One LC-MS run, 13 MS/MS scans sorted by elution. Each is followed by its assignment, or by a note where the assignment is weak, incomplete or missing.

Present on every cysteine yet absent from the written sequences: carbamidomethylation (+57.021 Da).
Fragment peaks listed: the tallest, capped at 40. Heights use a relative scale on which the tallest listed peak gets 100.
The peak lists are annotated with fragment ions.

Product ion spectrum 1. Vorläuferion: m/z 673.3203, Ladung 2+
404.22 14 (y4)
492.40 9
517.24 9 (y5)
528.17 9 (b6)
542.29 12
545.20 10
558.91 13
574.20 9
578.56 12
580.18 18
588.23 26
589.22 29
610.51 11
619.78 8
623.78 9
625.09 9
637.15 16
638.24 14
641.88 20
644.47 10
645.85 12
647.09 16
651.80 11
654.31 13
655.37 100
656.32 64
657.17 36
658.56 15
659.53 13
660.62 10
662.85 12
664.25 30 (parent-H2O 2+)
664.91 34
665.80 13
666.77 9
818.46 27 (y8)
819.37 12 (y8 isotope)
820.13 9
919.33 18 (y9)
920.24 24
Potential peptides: {"VAAGQTGEDLGGDR": "90%"}
Modifications: none | Molecular formula: C53H88N18O23

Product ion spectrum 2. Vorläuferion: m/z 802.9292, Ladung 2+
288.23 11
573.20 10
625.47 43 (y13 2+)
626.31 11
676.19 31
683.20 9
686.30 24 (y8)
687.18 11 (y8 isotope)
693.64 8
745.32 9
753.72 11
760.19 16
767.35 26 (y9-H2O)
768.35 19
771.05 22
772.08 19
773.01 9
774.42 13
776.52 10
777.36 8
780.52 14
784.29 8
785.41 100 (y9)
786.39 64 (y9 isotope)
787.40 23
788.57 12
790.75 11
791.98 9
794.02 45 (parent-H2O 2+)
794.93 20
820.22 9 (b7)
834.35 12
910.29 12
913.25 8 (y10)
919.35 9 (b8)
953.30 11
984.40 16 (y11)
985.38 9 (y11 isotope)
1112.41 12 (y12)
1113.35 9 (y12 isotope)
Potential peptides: {"ELIHQAQVGGPSAAAR": "90%"}
Modifications: none | Molecular formula: C68H113N23O22

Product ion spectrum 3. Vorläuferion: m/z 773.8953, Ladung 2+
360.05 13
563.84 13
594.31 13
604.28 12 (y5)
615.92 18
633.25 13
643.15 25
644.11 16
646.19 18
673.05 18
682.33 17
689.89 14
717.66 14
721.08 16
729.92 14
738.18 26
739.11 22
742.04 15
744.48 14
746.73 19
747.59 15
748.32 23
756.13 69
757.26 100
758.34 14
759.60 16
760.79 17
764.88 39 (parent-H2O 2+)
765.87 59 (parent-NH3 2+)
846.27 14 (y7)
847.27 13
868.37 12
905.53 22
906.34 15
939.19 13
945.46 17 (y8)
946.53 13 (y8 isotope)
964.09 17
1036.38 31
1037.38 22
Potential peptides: {"MIEEVVNQELNTK": "65%"}

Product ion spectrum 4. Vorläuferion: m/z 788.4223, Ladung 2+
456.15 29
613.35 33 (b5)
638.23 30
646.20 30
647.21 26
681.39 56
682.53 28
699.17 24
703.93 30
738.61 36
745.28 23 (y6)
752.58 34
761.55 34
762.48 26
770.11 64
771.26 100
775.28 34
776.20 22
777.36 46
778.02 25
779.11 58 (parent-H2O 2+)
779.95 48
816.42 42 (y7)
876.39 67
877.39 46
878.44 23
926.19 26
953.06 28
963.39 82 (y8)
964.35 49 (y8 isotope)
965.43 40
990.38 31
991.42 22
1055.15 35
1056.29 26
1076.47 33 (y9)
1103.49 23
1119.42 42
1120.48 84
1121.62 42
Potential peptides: {"KEELIFALQEAER": "90%"}
Modifications: none | Molecular formula: C70H114N18O23

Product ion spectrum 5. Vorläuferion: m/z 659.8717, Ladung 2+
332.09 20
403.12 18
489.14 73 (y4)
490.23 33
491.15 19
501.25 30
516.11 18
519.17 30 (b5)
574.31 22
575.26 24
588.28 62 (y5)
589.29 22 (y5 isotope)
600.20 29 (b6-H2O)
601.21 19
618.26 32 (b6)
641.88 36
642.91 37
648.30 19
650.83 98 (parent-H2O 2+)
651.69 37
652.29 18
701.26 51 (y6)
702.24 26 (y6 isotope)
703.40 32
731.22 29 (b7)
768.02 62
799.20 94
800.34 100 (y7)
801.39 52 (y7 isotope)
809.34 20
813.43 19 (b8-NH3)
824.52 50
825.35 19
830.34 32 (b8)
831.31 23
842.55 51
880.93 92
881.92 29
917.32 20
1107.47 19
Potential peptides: {"GINSFVLVNDLK": "90%"}
Modifications: none | Molecular formula: C60H99N15O18

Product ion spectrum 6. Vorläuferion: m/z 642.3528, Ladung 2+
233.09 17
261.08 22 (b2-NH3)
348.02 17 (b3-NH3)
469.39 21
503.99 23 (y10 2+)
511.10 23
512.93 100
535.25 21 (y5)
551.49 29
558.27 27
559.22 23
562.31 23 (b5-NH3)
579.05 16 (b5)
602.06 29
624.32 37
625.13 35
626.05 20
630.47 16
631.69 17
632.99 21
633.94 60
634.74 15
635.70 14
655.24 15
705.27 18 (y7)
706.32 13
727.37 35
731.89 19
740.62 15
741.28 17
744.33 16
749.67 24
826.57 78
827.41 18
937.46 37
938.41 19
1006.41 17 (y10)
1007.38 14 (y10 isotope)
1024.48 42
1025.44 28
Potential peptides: {"NYSTIVAFAIGK": "90%"}
Modifications: none | Molecular formula: C60H94N14O17

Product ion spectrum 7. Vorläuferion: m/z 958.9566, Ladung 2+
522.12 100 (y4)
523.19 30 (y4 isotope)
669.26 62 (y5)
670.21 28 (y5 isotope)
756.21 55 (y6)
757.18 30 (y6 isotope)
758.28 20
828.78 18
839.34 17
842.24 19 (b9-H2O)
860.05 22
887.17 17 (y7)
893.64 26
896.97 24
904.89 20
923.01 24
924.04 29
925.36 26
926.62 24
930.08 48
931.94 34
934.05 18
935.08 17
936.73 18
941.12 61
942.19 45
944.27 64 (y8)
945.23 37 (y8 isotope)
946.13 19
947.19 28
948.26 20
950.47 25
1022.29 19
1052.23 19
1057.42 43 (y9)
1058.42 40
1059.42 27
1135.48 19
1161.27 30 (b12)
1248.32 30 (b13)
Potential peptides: {"ASDLDTASVLGMSFPSYR": "90%"}
Modifications: none | Molecular formula: C83H129N21O29S

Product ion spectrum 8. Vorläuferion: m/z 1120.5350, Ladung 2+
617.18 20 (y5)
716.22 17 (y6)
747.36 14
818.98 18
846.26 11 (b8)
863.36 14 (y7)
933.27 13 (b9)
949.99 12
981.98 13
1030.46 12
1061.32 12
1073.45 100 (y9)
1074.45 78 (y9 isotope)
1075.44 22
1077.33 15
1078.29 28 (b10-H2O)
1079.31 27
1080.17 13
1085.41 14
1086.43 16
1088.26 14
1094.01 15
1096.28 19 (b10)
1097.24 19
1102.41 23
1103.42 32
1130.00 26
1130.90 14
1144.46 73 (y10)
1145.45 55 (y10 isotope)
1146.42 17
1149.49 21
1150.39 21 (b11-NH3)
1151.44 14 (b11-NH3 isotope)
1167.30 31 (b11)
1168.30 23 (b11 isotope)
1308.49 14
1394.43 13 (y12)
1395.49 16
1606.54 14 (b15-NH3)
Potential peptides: {"NSDVVEMASYAPLFVNVNDR": "90%"}
Modifications: none | Molecular formula: C97H150N26O33S

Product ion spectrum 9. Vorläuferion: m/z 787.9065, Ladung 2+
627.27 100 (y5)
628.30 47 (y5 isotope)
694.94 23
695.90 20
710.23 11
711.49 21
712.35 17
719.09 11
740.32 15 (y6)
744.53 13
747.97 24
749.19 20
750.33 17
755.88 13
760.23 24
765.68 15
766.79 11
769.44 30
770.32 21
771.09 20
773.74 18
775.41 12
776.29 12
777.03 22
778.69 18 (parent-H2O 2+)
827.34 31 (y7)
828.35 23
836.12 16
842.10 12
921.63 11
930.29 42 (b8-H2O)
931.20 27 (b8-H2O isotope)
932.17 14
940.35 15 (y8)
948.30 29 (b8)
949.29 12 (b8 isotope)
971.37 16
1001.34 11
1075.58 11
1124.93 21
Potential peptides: {"DDFEQLSIPILER": "90%"}
Modifications: none | Molecular formula: C70H111N17O24

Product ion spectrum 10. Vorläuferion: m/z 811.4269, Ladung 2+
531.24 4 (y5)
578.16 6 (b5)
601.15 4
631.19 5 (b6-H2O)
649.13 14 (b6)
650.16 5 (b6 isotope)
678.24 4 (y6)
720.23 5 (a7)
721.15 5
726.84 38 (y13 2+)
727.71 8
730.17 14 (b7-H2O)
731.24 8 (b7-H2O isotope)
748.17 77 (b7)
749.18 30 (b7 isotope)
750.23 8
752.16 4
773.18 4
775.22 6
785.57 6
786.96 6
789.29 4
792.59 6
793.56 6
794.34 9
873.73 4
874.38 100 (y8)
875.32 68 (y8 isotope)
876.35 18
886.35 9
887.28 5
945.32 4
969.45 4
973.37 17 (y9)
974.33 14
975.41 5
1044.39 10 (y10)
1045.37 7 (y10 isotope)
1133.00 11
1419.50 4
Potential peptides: {"GLYDEAVPVFDVLGK": "90%"}
Modifications: none | Molecular formula: C76H116N16O23

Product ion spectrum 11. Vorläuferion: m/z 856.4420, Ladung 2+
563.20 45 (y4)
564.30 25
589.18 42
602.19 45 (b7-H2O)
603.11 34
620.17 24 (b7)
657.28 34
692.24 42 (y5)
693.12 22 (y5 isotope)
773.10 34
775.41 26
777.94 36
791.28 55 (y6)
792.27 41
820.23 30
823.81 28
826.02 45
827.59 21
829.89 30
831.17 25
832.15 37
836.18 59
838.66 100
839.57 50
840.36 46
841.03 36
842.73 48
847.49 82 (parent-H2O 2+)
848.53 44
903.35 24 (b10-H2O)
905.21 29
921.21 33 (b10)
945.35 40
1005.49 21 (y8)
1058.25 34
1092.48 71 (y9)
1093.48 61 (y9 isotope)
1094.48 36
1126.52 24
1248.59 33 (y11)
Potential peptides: {"SATGFGVSTLVEWVMK": "90%"}
Modifications: none | Molecular formula: C78H122N18O23S

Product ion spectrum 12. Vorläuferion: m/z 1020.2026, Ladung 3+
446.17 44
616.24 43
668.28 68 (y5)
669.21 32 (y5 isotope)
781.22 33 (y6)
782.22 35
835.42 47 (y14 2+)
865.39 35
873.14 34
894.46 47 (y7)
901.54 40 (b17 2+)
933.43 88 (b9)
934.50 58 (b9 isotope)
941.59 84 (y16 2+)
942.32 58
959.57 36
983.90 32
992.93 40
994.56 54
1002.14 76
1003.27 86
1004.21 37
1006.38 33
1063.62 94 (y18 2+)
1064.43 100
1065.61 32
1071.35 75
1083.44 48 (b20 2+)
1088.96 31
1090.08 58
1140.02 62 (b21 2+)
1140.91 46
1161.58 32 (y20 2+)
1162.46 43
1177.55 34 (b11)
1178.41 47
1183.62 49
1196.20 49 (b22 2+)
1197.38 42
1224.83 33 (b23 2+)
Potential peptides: {"ILSRPGIPVPFPDPAEDYTVLIGDWYK": "90%"}
Modifications: none | Molecular formula: C146H216N32O40

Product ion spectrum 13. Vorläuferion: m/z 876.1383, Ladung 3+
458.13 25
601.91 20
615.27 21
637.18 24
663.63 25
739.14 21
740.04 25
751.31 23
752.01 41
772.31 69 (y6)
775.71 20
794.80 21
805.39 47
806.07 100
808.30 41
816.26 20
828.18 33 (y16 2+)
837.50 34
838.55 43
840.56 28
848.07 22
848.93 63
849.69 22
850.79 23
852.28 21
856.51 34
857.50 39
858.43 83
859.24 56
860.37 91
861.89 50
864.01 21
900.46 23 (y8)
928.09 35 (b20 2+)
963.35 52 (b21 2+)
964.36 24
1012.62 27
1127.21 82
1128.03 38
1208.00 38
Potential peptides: {"LGPSAPTNYALEGSIAIAGAAVQWLR": "60%"}

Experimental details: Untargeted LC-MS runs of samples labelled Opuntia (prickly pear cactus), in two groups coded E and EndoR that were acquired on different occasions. Protease: trypsin. Peptide fragmentation: CID. Fragment m/z values are accurate only to about 0.5.